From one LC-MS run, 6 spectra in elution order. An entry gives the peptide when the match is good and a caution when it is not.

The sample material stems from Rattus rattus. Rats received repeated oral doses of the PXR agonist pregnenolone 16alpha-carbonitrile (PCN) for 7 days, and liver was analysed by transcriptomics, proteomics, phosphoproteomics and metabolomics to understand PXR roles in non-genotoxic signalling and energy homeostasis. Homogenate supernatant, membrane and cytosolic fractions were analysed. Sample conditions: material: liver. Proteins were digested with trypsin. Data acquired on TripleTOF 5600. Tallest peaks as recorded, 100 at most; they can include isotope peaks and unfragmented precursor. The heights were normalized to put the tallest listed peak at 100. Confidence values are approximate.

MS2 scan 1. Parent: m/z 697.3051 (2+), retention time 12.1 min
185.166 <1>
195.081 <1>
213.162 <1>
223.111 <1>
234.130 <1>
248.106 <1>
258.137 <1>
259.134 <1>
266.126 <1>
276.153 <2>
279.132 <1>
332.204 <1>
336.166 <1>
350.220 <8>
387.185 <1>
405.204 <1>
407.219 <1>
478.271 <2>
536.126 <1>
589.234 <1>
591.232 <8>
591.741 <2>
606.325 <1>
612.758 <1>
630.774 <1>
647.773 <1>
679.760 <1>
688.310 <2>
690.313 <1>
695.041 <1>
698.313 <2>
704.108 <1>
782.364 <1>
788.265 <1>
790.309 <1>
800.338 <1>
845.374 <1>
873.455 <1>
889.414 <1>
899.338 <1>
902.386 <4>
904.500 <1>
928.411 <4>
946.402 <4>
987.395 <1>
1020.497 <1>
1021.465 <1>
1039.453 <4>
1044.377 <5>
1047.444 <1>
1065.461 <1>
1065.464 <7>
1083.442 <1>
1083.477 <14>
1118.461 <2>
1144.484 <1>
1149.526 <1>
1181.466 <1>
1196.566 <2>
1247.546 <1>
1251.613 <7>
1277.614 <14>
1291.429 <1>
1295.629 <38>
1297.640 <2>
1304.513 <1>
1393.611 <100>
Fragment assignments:
185.166,a2
213.162,b2
259.134,y2-17
266.126,int(HGA)
276.153,y2
332.204,b3-18
350.220,b3
387.185,y3-18
405.204,y3
478.271,b5
591.232,y10^2+
647.773,y11^2+
688.310,parent-18^2+
788.265,y6
946.402,y9-98
1020.497,b10-98
1044.377,y9
1083.477,y10-98
1118.461,b10
1149.526,b11-98
1181.466,y10
1196.566,y11-98
1393.611,parent
Sequence: VLHGAQTS(+79.97)DEEK
Confidence: 60%
Lower-ranked matches: VLHGAQT(+79.97)SDEEK (35%)

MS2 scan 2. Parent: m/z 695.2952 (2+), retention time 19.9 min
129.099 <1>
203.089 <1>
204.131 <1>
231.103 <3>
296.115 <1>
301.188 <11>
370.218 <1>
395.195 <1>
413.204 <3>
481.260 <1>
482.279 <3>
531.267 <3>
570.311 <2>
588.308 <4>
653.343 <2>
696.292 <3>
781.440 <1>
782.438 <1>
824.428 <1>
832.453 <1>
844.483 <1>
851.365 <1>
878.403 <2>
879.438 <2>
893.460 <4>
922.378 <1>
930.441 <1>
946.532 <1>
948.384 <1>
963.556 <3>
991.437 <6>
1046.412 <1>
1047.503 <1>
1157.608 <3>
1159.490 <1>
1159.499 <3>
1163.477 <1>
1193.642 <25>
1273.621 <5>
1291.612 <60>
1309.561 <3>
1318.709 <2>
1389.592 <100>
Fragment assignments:
204.131,y2
301.188,y3
413.204,b4-98
531.267,y10-98^2+
781.440,y8-98
782.438,y8-98 isotope
824.428,b8-98
851.365,b7
991.437,b9-98
1046.412,y9
1159.490,y10
Sequence: TELS(+79.97)PSRAS(+79.97)PGK
Confidence: 90%
Elemental formula: C51H90N16O25P2
Monoisotopic mass: 1388.5738 Da
Error: +1.5 ppm
Share of listed intensity explained: 12%
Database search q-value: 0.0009

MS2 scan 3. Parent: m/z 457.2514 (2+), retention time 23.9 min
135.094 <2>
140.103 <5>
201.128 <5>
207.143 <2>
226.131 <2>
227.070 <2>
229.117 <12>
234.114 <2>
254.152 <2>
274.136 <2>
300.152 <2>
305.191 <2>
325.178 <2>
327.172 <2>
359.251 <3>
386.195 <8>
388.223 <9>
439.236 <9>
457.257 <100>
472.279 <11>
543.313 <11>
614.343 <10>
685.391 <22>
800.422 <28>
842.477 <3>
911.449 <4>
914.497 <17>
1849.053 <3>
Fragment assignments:
229.117,b2
300.152,b3
472.279,y4
543.313,y5
614.343,y6
685.391,y7
800.422,y8
Sequence: IDAAAPLDK
Confidence: 95%
Elemental formula: C40H68N10O14
Monoisotopic mass: 912.4916 Da
Error: -3.7 ppm
Share of listed intensity explained: 34%
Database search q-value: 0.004

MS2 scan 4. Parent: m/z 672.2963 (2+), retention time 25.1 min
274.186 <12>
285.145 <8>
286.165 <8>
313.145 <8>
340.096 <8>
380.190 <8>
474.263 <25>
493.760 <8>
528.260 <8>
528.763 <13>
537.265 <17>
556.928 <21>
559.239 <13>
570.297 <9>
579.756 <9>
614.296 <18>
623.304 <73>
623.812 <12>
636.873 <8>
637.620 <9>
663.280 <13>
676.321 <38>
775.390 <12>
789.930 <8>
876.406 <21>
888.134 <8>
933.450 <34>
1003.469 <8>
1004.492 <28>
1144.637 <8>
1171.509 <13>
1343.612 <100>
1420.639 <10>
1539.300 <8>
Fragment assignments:
274.186,y2
313.145,b4-98
474.263,y4
537.265,y11-98^2+
623.304,parent-98^2+
663.280,parent-18^2+
676.321,y6
775.390,y7
933.450,y9
1004.492,y10
Sequence: TAS(+79.97)AGTVSDAEVR
Confidence: 95%
Elemental formula: C50H87N16O25P
Monoisotopic mass: 1342.5766 Da
Error: +1.1 ppm
Share of listed intensity explained: 43%
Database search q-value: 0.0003

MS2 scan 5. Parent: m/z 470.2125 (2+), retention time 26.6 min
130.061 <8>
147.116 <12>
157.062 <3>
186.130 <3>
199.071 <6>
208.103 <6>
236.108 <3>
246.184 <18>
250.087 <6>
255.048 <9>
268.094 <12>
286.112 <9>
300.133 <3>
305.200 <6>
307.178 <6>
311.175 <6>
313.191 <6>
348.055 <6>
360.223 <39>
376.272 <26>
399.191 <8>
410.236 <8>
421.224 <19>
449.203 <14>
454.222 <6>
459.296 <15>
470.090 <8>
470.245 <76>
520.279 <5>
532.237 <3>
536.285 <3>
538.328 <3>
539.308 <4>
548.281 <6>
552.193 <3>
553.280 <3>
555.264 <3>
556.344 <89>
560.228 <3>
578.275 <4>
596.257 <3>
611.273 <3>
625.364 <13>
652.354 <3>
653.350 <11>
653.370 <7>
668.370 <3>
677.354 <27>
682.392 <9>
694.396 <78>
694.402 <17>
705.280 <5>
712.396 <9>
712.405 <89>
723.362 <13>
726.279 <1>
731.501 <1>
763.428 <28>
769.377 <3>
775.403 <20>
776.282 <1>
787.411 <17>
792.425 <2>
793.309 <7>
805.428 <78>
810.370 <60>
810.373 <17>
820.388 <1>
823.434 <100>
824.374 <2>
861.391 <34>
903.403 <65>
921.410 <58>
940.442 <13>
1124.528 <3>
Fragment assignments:
199.071,b2-18
360.223,y3
410.236,int(PVNV)
421.224,parent-98^2+
459.296,y4
556.344,y5
625.364,y6-98
712.396,y7-98
776.282,b7-17
793.309,b7
810.373,y7
Sequence: (+42.01)-SSS(+79.97)PVNVK
Confidence: 95%
Elemental formula: C36H63N10O17P
Monoisotopic mass: 938.4110 Da
Error: -0.6 ppm
Share of listed intensity explained: 17%

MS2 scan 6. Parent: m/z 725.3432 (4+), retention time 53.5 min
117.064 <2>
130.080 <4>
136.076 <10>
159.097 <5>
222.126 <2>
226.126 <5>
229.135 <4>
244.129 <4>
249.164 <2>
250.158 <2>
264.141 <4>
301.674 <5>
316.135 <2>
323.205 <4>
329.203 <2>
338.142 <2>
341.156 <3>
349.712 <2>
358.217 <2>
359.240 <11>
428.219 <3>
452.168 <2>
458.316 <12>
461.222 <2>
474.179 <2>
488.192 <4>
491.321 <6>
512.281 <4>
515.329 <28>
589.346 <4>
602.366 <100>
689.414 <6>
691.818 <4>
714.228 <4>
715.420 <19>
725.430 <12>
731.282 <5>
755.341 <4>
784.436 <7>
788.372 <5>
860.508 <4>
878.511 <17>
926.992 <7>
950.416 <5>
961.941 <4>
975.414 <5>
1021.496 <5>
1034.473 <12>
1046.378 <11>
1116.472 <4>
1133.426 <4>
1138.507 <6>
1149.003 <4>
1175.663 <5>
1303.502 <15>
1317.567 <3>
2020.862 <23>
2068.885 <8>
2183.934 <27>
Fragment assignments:
136.076,immonium Y
244.129,b2
323.205,int(PPK)
349.712,y7-17^2+
359.240,y3
458.316,y4
474.179,b4
515.329,y5
602.366,y6
731.282,b6
860.508,y8-18
878.511,y8
926.992,y17^2+
961.941,b17-98^2+
1133.426,b9
1149.003,b19^2+
1175.663,y11
1303.502,b11-98
2020.862,b17
2183.934,b18
Sequence: DKDDQEWESTS(+79.97)PPKPTVYISGVIAR
Confidence: 80%
Lower-ranked matches: DKDDQEWEST(+79.97)SPPKPTVYISGVIAR (10%); DKDDQEWES(+79.97)TSPPKPTVYISGVIAR (5%)